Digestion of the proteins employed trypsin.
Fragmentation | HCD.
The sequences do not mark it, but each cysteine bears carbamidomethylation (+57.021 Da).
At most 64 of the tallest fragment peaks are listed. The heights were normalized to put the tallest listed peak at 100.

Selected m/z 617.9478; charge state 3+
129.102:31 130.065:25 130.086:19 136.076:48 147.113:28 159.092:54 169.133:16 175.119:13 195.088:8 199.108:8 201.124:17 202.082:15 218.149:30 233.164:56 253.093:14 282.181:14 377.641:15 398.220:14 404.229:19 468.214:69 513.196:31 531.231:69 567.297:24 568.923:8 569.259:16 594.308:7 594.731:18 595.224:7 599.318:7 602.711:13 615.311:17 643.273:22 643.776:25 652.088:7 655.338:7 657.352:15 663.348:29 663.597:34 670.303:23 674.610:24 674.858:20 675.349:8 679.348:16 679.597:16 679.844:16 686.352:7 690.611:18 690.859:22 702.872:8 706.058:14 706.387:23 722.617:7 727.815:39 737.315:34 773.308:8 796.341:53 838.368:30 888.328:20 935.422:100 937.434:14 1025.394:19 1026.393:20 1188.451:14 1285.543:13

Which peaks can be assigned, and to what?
{"147.113": "y1", "218.149": "y2", "404.229": "y3", "567.297": "y4", "670.303": "y11²⁺", "727.815": "y12²⁺", "796.341": "y13²⁺", "531.231": "y13³⁺", "568.923": "y14³⁺", "398.220": "b3", "1285.543": "b11", "643.273": "b11²⁺", "129.102": "y1-H2O", "130.086": "y1-NH3", "201.124": "y2-NH3", "935.422": "y8-H2O", "468.214": "y8-H2O²⁺", "233.164": "a2", "253.093": "int. HD", "136.076": "imm(Y)", "159.092": "imm(W)", "569.259": "y14³⁺ iso1", "643.776": "b11²⁺ iso1"}

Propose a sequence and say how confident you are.
- FLHDDRDDGVDYWAK [0.99]